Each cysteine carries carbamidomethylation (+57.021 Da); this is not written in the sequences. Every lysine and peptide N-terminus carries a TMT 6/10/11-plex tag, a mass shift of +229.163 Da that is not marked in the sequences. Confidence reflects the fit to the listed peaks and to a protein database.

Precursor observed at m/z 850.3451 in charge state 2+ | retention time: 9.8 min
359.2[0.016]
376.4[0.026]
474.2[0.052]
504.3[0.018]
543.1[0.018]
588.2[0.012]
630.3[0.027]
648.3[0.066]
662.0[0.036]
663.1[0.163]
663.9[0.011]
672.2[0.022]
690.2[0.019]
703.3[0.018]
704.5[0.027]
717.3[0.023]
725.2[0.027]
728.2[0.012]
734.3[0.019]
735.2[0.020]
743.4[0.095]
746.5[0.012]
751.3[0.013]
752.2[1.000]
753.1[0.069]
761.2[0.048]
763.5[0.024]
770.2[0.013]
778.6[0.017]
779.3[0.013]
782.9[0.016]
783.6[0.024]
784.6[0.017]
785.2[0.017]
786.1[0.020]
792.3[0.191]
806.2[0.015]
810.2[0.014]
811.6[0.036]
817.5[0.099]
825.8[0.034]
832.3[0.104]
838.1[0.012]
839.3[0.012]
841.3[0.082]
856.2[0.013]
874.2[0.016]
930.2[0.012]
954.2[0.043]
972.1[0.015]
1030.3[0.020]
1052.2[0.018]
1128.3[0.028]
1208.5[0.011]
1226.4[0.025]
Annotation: 376.4: y1, 648.3: y4, 763.5: y5, 474.2: b2, 630.3: y4-H2O, 832.3: y6-H3PO4, 1128.3: y8-H3PO4, 672.2: b4-H3PO4, 752.2: b4-H2O, 839.3: b5-H3PO4, 954.2: b6-H3PO4, 841.3: precursor-H2O(2+), 753.1: b4-H2O M+1
Best hit: EDS[Phospho]ES[Phospho]DGSQK [good]; EDS[Phospho]ESDGS[Phospho]QK [speculative]
Molecular formula: C56[13C]8H106N14[15N]2O33P2
Mass error: -2.1 ppm
Bond coverage: 4 of 9
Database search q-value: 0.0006
From protein: Remodeling and spacing factor 1 (RSF1, Q96T23)
Measured neutral mass: 1698.676 Da

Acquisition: Material from Homo sapiens was analysed. Conditions of this sample: strain: HEK293T; material: cells; extract: phosphopeptide enrichment (Fe-NTA); fraction: 1. Digestion: trypsin. Peptides were fragmented with CID and the spectra were recorded on Orbitrap Fusion Lumos. MS2 resolution: low (0.5 m/z tolerance).